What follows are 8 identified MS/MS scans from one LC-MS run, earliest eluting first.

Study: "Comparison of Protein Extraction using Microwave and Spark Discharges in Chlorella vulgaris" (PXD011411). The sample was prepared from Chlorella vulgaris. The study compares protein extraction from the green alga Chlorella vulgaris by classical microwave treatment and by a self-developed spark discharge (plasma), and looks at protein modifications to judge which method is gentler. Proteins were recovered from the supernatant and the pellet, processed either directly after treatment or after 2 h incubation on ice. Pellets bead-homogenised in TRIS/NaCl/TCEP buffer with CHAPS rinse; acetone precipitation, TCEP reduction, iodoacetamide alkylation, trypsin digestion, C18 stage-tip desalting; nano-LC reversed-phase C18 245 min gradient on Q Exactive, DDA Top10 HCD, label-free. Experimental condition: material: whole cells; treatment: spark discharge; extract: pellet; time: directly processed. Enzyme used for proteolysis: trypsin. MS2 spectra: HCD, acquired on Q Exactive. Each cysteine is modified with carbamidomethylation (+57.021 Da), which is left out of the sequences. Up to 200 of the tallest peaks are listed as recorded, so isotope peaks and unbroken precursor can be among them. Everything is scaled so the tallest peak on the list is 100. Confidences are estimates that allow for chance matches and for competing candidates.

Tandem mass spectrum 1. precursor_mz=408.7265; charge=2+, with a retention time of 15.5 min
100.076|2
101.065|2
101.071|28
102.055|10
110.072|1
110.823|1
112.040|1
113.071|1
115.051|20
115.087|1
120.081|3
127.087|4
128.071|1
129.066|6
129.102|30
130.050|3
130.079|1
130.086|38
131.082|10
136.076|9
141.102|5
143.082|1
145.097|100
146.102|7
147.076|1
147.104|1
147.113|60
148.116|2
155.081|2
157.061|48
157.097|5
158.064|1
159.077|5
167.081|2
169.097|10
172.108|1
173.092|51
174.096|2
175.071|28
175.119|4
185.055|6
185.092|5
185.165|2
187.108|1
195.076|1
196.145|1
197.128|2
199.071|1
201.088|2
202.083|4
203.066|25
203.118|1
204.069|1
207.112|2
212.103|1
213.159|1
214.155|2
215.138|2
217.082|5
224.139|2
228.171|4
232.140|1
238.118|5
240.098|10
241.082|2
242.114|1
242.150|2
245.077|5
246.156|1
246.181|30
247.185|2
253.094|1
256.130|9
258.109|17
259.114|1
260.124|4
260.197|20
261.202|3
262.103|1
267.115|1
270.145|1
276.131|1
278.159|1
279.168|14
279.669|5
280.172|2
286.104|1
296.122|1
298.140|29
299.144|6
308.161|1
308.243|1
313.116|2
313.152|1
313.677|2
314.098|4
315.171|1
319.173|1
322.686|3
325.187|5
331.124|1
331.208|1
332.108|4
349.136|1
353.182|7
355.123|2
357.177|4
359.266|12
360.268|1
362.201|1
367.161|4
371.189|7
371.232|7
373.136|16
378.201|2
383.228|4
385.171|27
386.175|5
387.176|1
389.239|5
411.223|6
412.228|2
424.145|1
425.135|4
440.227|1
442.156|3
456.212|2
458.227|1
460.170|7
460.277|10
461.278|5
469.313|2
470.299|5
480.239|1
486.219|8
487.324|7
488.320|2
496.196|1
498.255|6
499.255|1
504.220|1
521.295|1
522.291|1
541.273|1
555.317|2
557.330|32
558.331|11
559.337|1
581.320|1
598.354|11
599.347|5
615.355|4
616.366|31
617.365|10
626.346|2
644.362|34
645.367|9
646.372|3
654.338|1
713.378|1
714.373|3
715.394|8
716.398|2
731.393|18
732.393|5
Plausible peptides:
- TASPAEIK, confident, 99%
Matched intensity: 50% | Order not shown by the fragments: none
Labelled peaks: y1 147.113; y2 260.197; y3 389.239; y4 460.277; y5 557.330; y5 2+ 279.168; y6 644.362; y6 2+ 322.686; y7 715.394; b2 173.092; b3 260.124; b4 357.177; y1-H2O 129.102; y1-NH3 130.086; y3-H2O 371.232; y6-H2O 626.346; y6-H2O 2+ 313.677; b2-H2O 155.081; b3-H2O 242.114; a2 145.097; internal ASP-H2O 238.118; internal ASP 256.130; internal PAE 298.140; internal SPAE 385.171; internal PAEI 411.223; Imm-E 102.055; a2 iso1 146.102; a2 iso2 147.104; y1 iso1 148.116; b2 iso1 174.096; y2 iso1 261.202; y5 2+ iso1 279.669; y5 2+ iso2 280.172; internal PAE iso1 299.144; internal SPAE iso1 386.175; internal SPAE iso2 387.176; internal PAEI iso1 412.228; y4 iso1 461.278; y5 iso1 558.331; y5 iso2 559.337; y6 iso1 645.367; y6 iso2 646.372; y7 iso1 716.398
Probable co-eluting peptide: SDEQIVK (2+, m/z 409.72): b2 203.066; y2 246.181; b3 332.108; y3 359.266; b4 460.170; y4 487.324; y5 616.366; y6 731.393

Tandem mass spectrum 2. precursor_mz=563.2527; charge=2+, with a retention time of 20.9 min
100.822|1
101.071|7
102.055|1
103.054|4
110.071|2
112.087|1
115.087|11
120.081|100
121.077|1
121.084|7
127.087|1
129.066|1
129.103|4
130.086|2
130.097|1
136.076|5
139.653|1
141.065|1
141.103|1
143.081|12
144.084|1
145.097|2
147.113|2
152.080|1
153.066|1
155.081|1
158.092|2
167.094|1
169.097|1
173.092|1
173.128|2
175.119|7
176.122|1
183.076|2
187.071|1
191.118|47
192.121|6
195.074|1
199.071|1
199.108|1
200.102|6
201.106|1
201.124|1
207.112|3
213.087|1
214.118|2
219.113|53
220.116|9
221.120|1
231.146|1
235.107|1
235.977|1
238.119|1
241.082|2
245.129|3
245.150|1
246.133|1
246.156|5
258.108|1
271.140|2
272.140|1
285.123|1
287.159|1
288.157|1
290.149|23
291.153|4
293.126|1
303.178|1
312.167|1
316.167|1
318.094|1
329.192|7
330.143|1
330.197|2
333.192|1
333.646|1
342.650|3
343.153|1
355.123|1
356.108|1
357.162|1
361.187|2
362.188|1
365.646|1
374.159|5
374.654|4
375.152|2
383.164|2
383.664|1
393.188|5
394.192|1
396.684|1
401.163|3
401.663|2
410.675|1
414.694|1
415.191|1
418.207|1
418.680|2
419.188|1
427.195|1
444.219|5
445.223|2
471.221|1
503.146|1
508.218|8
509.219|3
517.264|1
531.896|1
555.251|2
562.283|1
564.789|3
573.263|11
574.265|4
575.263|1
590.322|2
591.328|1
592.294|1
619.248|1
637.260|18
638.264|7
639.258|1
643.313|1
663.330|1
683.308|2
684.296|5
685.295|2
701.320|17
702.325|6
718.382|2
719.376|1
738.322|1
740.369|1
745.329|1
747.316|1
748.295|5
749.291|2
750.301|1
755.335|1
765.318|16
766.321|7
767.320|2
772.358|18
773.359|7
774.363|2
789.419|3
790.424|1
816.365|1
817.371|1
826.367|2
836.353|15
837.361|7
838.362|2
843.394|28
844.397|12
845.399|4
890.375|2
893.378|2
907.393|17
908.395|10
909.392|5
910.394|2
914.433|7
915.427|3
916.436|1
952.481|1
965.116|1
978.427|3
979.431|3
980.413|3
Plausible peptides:
- FAAAQEDM(+15.99)AR, confident, 99%
Matched intensity: 83% | Order not shown by the fragments: none
Labelled peaks: y1 175.119; y2 246.156; y3 393.188; y4 508.218; y5 637.260; y6 765.318; y6 2+ 383.164; y7 836.353; y7 2+ 418.680; y8 907.393; y9 978.427; b2 219.113; b3 290.149; b4 361.187; y1-NH3 158.092; y3-CH4SO 329.192; y4-CH4SO 444.219; y5-CH4SO 573.263; y5-H2O 619.248; y6-CH4SO 701.320; y6-NH3 748.295; y6-H2O 2+ 374.159; y6-NH3 2+ 374.654; y7-CH4SO 772.358; y8-CH4SO 843.394; y9-CH4SO 914.433; a2 191.118; a4 333.192; internal AA-CO 115.087; internal AA 143.081; internal AQ 200.102; internal AAA 214.118; internal QE 258.108; internal AAQ 271.140; Imm-Q 101.071; Imm-E 102.055; Imm-R-NH3 112.087; Imm-F 120.081; Imm-F iso1 121.084; internal AA iso1 144.084; y1 iso1 176.122; a2 iso1 192.121; internal AQ iso1 201.106; b2 iso1 220.116; b2 iso2 221.120; b3 iso1 291.153; y3-CH4SO iso1 330.197; b4 iso1 362.188; y6-NH3 2+ iso1 375.152; y6 2+ iso1 383.664; y3 iso1 394.192; y4-CH4SO iso1 445.223; y4 iso1 509.219; y5-CH4SO iso1 574.265; y5-CH4SO iso2 575.263; y5 iso1 638.264; y6-CH4SO iso1 702.325; y6 iso1 766.321; y6 iso2 767.320; y7-CH4SO iso1 773.359; y7-CH4SO iso2 774.363; y7 iso1 837.361; y7 iso2 838.362; y8-CH4SO iso1 844.397; y8-CH4SO iso2 845.399; y8 iso1 908.395; y8 iso2 909.392; y8 iso3 910.394; y9 iso1 979.431

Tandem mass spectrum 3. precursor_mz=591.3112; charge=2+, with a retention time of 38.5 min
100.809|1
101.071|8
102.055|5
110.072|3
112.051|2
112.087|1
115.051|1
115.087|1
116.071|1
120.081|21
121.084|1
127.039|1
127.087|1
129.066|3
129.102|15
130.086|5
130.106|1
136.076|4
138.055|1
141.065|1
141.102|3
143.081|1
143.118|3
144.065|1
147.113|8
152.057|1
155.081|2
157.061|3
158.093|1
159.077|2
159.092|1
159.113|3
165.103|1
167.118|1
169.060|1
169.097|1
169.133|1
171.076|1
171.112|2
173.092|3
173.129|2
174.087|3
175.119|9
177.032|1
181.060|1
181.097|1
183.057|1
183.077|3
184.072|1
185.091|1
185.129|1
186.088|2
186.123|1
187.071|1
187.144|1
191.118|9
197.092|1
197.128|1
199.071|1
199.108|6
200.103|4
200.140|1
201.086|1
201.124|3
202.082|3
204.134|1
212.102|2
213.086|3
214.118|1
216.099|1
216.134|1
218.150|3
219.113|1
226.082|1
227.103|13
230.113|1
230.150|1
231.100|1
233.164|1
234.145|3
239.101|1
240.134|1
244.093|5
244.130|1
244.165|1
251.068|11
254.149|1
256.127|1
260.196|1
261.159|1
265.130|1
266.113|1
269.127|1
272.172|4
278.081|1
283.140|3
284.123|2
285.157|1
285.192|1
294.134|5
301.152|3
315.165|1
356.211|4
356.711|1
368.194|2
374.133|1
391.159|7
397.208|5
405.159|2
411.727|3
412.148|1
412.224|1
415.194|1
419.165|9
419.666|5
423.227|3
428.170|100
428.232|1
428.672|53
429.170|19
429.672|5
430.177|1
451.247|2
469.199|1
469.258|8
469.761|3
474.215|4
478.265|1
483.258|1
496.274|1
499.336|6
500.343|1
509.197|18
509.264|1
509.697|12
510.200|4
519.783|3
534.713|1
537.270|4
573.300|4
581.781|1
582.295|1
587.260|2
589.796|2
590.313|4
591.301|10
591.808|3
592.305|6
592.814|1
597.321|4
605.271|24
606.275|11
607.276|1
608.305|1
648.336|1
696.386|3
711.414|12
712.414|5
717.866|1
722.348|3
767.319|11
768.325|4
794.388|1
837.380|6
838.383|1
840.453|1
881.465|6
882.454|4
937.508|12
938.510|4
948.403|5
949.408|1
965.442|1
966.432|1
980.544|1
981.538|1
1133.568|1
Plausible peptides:
- NSVNAVTVYSK, probable, 90%
Matched intensity: 11% | Order not shown by the fragments: N1-S2
Labelled peaks: y1 147.113; y2 234.145; y3 397.208; y4 496.274; y5 597.321; y6 696.386; y8 881.465; y9 980.544; b2 202.082; b3 301.152; b4 415.194; y1-H2O 129.102; y1-NH3 130.086; y2-H2O 216.134; y4-H2O 478.265; b2-H2O 184.072; b3-H2O 283.140; b3-NH3 284.123; b5-NH3 469.199; a2 174.087; precursor-H2O 2+ 582.295; Imm-Y 136.076; y1-H2O iso1 130.106

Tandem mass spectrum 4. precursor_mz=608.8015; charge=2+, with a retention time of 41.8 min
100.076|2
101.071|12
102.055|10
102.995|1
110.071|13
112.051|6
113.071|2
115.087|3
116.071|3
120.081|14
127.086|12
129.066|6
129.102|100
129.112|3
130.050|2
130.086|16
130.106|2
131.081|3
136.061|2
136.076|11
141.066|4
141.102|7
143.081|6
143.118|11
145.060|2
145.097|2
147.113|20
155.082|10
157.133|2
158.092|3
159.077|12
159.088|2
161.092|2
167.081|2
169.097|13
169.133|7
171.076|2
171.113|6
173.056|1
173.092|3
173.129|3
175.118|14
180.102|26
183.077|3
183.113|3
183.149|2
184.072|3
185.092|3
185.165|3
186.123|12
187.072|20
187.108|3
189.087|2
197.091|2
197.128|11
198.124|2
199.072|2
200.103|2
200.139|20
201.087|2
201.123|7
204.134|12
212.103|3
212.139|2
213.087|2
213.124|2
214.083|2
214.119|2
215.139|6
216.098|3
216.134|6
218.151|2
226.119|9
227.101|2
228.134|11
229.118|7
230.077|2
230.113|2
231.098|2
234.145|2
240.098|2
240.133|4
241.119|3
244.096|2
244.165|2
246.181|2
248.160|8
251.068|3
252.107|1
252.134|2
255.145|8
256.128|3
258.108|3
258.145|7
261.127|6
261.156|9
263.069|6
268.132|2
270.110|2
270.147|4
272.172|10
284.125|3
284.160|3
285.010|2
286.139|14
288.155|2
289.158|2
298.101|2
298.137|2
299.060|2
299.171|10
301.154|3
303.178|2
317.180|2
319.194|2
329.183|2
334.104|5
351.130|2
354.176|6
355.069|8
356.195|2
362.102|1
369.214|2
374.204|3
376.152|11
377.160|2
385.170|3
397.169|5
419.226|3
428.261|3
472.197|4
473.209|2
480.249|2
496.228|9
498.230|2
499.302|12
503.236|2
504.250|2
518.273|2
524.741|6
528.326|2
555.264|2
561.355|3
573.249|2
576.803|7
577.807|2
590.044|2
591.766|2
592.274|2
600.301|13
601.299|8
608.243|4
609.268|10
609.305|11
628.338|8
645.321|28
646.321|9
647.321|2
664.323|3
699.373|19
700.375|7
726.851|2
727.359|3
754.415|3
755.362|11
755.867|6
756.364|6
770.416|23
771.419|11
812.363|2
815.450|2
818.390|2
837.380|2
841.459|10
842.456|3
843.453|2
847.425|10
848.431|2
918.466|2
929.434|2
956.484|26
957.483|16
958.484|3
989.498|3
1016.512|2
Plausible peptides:
- LM(+15.99)DAAAEAGVPR, confident, 99%
Matched intensity: 22% | Order not shown by the fragments: L1-M2, G9-V10
Labelled peaks: y1 175.118; y2 272.172; y4 428.261; y5 499.302; y6 628.338; y7 699.373; y8 770.416; y9 841.459; y10 956.484; b2 261.127; b3 376.152; y1-NH3 158.092; y2-NH3 255.145; b2-CH4SO 197.128; precursor-CH4SO 2+ 576.803; precursor-NH3 2+ 600.301; Imm-E 102.055; Imm-R 129.112; y7 iso1 700.375; y8 iso1 771.419; y9 iso1 842.456; y9 iso2 843.453; y10 iso1 957.483; y10 iso2 958.484

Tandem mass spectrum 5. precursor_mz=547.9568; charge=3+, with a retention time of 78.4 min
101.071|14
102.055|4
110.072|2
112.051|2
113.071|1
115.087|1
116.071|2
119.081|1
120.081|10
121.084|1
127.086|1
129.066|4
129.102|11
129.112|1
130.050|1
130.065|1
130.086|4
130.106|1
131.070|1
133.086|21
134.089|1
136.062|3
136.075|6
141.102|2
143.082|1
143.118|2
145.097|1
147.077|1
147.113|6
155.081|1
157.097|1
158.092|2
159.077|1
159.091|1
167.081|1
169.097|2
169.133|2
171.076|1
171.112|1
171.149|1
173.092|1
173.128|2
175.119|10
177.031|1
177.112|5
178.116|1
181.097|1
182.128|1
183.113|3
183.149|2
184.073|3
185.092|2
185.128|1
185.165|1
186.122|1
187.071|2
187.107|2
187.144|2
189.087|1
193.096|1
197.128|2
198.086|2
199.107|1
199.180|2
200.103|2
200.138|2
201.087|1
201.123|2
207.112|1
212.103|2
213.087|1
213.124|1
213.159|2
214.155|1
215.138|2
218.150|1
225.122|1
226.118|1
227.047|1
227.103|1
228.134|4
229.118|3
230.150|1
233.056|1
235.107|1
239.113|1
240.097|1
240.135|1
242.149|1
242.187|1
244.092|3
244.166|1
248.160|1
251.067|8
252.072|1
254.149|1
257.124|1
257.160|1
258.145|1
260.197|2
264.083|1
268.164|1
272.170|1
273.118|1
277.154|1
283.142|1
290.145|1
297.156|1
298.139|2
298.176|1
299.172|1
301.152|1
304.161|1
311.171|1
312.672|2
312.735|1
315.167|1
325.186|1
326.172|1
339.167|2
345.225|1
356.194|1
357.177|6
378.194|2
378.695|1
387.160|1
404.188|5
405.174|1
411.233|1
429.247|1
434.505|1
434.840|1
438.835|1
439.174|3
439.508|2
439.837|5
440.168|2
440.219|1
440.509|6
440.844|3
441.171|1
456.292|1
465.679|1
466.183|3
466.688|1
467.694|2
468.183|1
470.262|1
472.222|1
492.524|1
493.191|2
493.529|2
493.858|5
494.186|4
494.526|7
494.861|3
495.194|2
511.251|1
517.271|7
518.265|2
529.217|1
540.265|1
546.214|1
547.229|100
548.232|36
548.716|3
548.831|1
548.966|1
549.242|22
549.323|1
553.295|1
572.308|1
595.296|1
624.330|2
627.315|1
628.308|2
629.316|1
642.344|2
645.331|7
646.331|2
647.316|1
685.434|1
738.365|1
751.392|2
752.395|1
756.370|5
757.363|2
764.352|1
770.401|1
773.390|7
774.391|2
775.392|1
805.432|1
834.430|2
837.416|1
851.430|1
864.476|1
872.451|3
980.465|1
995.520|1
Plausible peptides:
- LDQLTAQVQQLNDR, confident, 99%
Matched intensity: 18% | Order not shown by the fragments: L1-D2, T5-A6
Labelled peaks: y1 175.119; y2 290.145; y3 404.188; y4 517.271; y5 645.331; y6 773.390; y7 872.451; b2 229.118; b3 357.177; b4 470.262; b6 642.344; b7 770.401; y1-NH3 158.092; y2-NH3 273.118; y3-NH3 387.160; y5-H2O 627.315; y5-NH3 628.308; y6-NH3 756.370; y6-H2O 2+ 378.194; b3-H2O 339.167; b5-H2O 553.295; b6-H2O 624.330; a2 201.123; internal AQV 299.172; internal TAQ 301.152; internal QVQ 356.194; Imm-Q 101.071; Imm-R 129.112; y6-H2O 2+ iso1 378.695; y5-NH3 iso1 629.316; y5 iso1 646.331; y6 iso1 774.391; y6 iso2 775.392

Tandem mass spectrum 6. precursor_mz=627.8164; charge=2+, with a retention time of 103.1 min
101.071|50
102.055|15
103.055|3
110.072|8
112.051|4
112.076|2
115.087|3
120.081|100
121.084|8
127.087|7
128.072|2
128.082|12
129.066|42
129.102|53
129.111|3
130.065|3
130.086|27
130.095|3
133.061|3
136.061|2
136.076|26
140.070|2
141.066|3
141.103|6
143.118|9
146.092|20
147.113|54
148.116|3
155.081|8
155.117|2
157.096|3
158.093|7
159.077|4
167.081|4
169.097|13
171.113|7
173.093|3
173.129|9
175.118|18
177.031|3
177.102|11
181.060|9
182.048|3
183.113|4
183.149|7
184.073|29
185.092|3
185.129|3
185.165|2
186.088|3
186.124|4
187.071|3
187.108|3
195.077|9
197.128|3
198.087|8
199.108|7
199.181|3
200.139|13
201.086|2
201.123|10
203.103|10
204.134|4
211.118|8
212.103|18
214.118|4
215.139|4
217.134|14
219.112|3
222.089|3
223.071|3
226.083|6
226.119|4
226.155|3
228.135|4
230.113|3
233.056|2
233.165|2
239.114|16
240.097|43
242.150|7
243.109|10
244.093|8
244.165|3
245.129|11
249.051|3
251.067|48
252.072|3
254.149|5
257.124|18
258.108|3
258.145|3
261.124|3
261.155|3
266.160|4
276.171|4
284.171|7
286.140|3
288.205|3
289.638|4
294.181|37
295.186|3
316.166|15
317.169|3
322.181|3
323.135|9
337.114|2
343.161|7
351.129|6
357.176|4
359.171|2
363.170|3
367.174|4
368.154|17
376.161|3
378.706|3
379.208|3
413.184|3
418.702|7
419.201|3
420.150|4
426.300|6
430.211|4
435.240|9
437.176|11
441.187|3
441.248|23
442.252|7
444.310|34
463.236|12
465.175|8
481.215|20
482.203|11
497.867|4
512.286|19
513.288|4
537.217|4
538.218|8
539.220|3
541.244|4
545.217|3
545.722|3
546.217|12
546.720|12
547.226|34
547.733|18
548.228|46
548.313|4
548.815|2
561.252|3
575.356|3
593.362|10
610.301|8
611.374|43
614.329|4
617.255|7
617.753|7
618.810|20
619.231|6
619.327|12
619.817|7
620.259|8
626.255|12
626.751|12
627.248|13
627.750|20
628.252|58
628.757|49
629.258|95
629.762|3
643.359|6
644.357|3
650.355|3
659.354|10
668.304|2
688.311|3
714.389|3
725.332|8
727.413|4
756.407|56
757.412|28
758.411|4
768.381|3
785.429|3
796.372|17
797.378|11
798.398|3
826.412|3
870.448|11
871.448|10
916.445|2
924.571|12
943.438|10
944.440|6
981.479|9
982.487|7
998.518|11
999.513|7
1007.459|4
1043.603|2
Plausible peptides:
- QQQNPFAFFK, confident, 99%
Matched intensity: 37% | Order not shown by the fragments: none
Labelled peaks: y1 147.113; y2 294.181; y3 441.248; y4 512.286; y5 659.354; y6 756.407; y6 2+ 378.706; y7 870.448; b2 257.124; y1-H2O 129.102; y1-NH3 130.086; y2-H2O 276.171; y8-NH3 981.479; b2-H2O 239.114; b2-NH3 240.097; b3-H2O 367.174; b3-NH3 368.154; b4-H2O 481.215; b4-NH3 482.203; b6-H2O 725.332; b7-H2O 796.372; b8-H2O 943.438; a1 101.071; precursor-H2O 2+ 618.810; internal PFA 316.166; internal NPF 359.171; internal NPFA 430.211; internal PFAF 463.236; internal PFAFF 610.301; Imm-F 120.081; Imm-F iso1 121.084; y1 iso1 148.116; y2 iso1 295.186; internal PFA iso1 317.169; y6 2+ iso1 379.208; y3 iso1 442.252; y4 iso1 513.288; y6 iso1 757.412; y6 iso2 758.411; b7-H2O iso1 797.378; y7 iso1 871.448; b8-H2O iso1 944.440; y8-NH3 iso1 982.487

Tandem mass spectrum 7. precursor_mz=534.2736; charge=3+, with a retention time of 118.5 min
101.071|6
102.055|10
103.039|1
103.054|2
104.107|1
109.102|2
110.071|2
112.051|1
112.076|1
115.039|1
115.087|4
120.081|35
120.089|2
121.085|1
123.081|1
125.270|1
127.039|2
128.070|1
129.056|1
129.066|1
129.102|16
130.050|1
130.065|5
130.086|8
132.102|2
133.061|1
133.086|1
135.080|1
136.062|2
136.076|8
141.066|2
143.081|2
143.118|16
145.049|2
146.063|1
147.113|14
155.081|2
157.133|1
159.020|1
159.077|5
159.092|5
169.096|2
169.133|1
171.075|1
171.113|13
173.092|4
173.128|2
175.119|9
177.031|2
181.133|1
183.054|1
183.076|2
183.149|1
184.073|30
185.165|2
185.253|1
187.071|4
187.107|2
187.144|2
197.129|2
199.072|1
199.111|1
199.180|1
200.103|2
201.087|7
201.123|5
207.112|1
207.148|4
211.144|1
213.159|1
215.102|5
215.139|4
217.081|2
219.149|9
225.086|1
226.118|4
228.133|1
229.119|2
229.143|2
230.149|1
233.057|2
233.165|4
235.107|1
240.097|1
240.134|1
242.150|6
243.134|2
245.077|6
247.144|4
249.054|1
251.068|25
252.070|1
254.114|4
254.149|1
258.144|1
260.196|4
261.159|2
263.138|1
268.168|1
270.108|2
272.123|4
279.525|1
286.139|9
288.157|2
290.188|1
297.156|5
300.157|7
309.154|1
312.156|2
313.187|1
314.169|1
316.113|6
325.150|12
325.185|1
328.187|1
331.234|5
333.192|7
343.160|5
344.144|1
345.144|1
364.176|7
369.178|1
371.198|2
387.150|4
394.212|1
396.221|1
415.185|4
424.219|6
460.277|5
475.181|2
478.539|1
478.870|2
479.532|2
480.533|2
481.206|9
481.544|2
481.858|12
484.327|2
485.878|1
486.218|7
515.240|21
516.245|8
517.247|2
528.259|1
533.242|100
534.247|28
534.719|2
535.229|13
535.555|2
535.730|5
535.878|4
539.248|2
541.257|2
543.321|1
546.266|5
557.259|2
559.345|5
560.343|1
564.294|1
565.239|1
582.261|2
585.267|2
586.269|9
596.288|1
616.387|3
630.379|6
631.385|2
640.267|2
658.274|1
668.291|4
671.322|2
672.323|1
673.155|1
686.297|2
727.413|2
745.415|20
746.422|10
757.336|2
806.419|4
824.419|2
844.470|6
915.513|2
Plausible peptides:
- EAAAVDEAVDAVEALK, confident, 99%
Matched intensity: 25% | Order not shown by the fragments: E1-A2, V5-D6
Labelled peaks: y1 147.113; y2 260.196; y3 331.234; y4 460.277; y5 559.345; y6 630.379; y7 745.415; y8 844.470; y9 915.513; b2 201.087; b3 272.123; b4 343.160; b6 557.259; b7 686.297; b8 757.336; y1-H2O 129.102; y1-NH3 130.086; b2-H2O 183.076; b3-H2O 254.114; b4-H2O 325.150; b5-H2O 424.219; b6-H2O 539.248; b7-H2O 668.291; a1 102.055; a2 173.092; internal AAV 242.150; internal AVD 286.139; internal EAV 300.157; internal AAAV 313.187; internal EAL 314.169; internal DEA 316.113; internal VDE 344.144; internal AVDE 415.185; y5 iso1 560.343; y6 iso1 631.385; y7 iso1 746.422

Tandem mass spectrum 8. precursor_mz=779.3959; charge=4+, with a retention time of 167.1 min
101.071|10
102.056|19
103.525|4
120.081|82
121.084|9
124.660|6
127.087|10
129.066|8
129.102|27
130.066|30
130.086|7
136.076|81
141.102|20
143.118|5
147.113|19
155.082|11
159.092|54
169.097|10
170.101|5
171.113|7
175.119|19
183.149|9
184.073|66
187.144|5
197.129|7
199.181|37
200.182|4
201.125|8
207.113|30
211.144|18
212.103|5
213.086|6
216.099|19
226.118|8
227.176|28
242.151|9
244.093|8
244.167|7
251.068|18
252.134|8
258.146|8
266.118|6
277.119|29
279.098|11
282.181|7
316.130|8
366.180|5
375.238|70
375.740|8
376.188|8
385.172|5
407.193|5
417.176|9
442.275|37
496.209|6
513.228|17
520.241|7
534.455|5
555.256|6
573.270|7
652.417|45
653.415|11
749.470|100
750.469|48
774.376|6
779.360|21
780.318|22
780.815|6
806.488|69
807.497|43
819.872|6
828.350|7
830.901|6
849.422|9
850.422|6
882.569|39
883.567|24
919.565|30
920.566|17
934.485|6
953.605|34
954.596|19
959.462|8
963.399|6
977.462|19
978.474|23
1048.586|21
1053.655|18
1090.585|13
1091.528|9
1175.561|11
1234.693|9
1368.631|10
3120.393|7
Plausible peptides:
- VGPGFDYLQIYDPATNEWELGPPLPVAR, probable, 90%
Matched intensity: 61% | Order not shown by the fragments: V1-D6, Y7-L8, I10-D12, P13-E17, W18-E19, P23-L24, P25-A27
Labelled peaks: y1 175.119; y4 442.275; y6 652.417; y7 749.470; y7 2+ 375.238; y8 806.488; y9 919.565; y11 1234.693; b6 573.270; b8 849.422; b9 977.462; b12 1368.631; b6-H2O 555.256; b9-H2O 959.462; a2 129.102; internal GP-CO 127.087; internal PA-CO 141.102; internal LG-CO 143.118; internal GP 155.082; internal PA 169.097; internal LG 171.113; internal PL-CO 183.149; internal PV 197.129; internal PL 211.144; internal GPG 212.103; internal DP 213.086; internal TN 216.099; internal LQ 242.151; internal NE 244.093; internal GPP 252.134; internal DY 279.098; internal EW 316.130; internal DPAT 385.172; internal PGFD 417.176; internal PATNE 513.228; internal DYLQ 520.241; Imm-Q 101.071; Imm-E 102.056; Imm-F 120.081; Imm-Y 136.076; Imm-W 159.092; Imm-F iso1 121.084; y7 2+ iso1 375.740; y6 iso1 653.415; y7 iso1 750.469; y8 iso1 807.497; b8 iso1 850.422; y9 iso1 920.566